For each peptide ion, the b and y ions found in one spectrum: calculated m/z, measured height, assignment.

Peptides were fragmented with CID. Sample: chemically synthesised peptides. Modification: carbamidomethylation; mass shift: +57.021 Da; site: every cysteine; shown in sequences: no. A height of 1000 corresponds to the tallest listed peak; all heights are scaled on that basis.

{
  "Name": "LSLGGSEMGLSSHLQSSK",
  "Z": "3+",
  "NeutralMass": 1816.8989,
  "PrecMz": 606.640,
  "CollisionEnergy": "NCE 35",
  "peaks": [[809.399, 1000, "y16^2"], [752.857, 756, "y15^2"], [852.915, 333, "y17^2"], [724.346, 227, "y14^2"], [201.123, 52, "b2"], [695.835, 33, "y13^2"], [652.319, 33, "y12^2"], [515.282, 29, "b6"], [522.278, 27, "y10^2"], [587.798, 25, "y11^2"], [786.410, 24, "y7"], [562.320, 16, "y5"], [371.229, 16, "b4"], [873.442, 14, "y8"], [836.404, 12, "b17^2"], [699.378, 12, "y6"], [437.225, 10, "y8^2"], [1043.548, 10, "y10"], [314.207, 9, "b3"], [832.387, 8, "b9"], [775.365, 7, "b8"], [428.250, 7, "b5"], [321.177, 6, "y3"], [449.235, 6, "y4"], [644.325, 6, "b7"], [685.343, 5, "b14^2"], [945.471, 5, "b10"], [986.527, 4, "y9"], [1032.503, 3, "b11"], [350.193, 3, "y6^2"], [234.145, 2, "y2"], [225.121, 1, "y4^2"], [1174.589, 1, "y11"], [1369.678, 1, "b14"]]
}

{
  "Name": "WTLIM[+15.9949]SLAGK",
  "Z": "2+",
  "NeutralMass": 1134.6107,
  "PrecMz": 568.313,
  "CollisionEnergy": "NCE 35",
  "peaks": [[848.491, 1000, "y8"], [735.407, 411, "y7"], [622.323, 347, "y6"], [288.134, 233, "b2"], [475.273, 204, "y9^2"], [475.287, 204, "y5"], [275.171, 169, "y3"], [204.134, 149, "y2"], [949.539, 136, "y9"], [514.302, 128, "b4"], [932.491, 91, "b8"], [424.749, 81, "y8^2"], [861.454, 67, "b7"], [661.338, 47, "b5"], [388.255, 47, "y4"], [401.218, 46, "b3"], [989.512, 42, "b9"], [748.370, 23, "b6"], [368.207, 23, "y7^2"]]
}

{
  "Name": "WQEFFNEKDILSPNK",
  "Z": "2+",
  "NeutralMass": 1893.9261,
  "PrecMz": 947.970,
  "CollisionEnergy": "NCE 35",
  "peaks": [[1451.753, 1000, "y12"], [1537.732, 857, "b12"], [1304.684, 810, "y11"], [1157.616, 779, "y10"], [1450.700, 753, "b11"], [445.241, 712, "y4"], [790.901, 700, "y13^2"], [1580.796, 653, "y13"], [358.208, 639, "y3"], [671.409, 522, "y6"], [914.531, 486, "y8"], [1224.532, 469, "b9"], [786.436, 440, "y7"], [1337.616, 385, "b10"], [591.256, 330, "b4"], [1043.573, 289, "y9"], [558.325, 288, "y5"], [444.188, 221, "b3"], [854.931, 197, "y14^2"], [315.145, 183, "b2"], [981.410, 156, "b7"], [726.380, 151, "y12^2"], [769.370, 122, "b12^2"], [852.367, 109, "b6"], [1109.505, 106, "b8"], [874.918, 89, "b14^2"], [738.325, 76, "b5"], [555.256, 45, "b8^2"], [652.846, 43, "y11^2"], [612.770, 37, "b9^2"], [669.312, 26, "b10^2"], [1748.828, 23, "b14"], [579.312, 21, "y10^2"], [522.290, 17, "y9^2"], [1634.785, 14, "b13"], [393.721, 8, "y7^2"], [1708.854, 7, "y14"]]
}

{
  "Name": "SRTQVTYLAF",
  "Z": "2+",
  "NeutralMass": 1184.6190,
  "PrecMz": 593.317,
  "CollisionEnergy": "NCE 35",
  "peaks": [[510.777, 1000, "b9^2"], [949.510, 195, "b8"], [475.259, 156, "b8^2"], [1020.547, 139, "b9"], [237.123, 85, "y2"], [836.426, 74, "b7"], [572.315, 65, "b5"], [673.363, 50, "b6"], [513.271, 39, "y4"], [614.318, 36, "y5"], [350.207, 26, "y3"], [418.717, 13, "b7^2"], [473.247, 10, "b4"], [942.493, 8, "y8"], [713.387, 8, "y6"], [244.140, 5, "b2"], [549.801, 2, "y9^2"], [345.188, 2, "b3"], [166.086, 2, "y1"], [841.445, 1, "y7"]]
}

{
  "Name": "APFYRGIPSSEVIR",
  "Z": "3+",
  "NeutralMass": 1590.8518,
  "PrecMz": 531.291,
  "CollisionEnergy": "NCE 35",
  "peaks": [[394.219, 1000, "y7^2"], [403.221, 605, "b7^2"], [787.431, 540, "y7"], [805.436, 493, "b7"], [712.388, 467, "y12^2"], [603.301, 160, "b11^2"], [603.346, 160, "y5"], [638.854, 122, "y11^2"], [690.378, 120, "y6"], [387.271, 55, "y3"], [760.915, 54, "y13^2"], [495.264, 47, "b9^2"], [516.314, 46, "y4"], [169.097, 44, "b2"], [451.748, 34, "b8^2"], [175.119, 24, "y1"], [288.203, 24, "y2"], [692.352, 18, "b6"], [316.166, 16, "b3"], [538.780, 15, "b10^2"], [709.377, 14, "b13^2"], [479.272, 14, "y9^2"], [652.835, 14, "b12^2"], [635.330, 11, "b5"], [302.177, 11, "y5^2"], [557.322, 10, "y10^2"], [989.520, 9, "b9"], [450.761, 8, "y8^2"], [346.679, 6, "b6^2"], [957.536, 4, "y9"], [345.693, 2, "y6^2"], [1076.552, 2, "b10"], [900.515, 1, "y8"], [258.661, 1, "y4^2"], [194.139, 1, "y3^2"], [1205.595, 1, "b11"], [902.488, 1, "b8"], [1304.663, 1, "b12"]]
}